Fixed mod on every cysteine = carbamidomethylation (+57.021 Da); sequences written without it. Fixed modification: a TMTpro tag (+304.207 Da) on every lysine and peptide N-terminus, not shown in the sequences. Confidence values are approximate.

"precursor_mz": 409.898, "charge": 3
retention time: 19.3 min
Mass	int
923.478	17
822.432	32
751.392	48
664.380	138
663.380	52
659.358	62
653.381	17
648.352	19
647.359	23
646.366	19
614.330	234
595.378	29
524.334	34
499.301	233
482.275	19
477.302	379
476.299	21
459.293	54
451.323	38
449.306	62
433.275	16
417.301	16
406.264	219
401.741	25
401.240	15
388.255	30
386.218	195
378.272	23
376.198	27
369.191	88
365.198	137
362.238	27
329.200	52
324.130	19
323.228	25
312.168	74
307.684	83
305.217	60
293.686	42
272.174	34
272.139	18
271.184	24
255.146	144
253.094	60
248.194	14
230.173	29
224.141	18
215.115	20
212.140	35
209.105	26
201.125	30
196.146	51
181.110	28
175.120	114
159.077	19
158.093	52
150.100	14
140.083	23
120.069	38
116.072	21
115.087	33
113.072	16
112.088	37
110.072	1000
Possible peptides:
#1 TAHDIGGPR	99%
Theoretical neutral mass: 1226.6692 Da
Backbone bonds with an ion: 7 of 8
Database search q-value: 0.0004
Order taken from the database: none
Peak identities: 110.072 is Imm-H | 112.088 is Imm-R-17 | 158.093 is y1-17 | 175.120 is y1 | 181.110 is int(AH-28) | 209.105 is int(AH) | 253.094 is int(HD) | 255.146 is y2-17 | 272.174 is y2 | 305.217 is tag ion | 307.684 is b3^2 | 312.168 is y3-17 | 324.130 is int(AHD) | 365.198 is b4^2 | 369.191 is y4-17 | 376.198 is y7^2 | 378.272 is a1 | 386.218 is y4 | 406.264 is b1 | 449.306 is a2 | 459.293 is b2-18 | 477.302 is b2 | 482.275 is y5-17 | 499.301 is y5 | 614.330 is y6 | 751.392 is y7 | 822.432 is y8

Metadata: Source species: Mus musculus. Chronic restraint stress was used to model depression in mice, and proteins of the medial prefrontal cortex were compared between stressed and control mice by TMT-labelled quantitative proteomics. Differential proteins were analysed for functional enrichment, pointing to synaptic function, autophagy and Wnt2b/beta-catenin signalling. Conditions of this sample: material: medial prefrontal cortex. Digestion of the proteins employed trypsin. MS used: Orbitrap Fusion Lumos.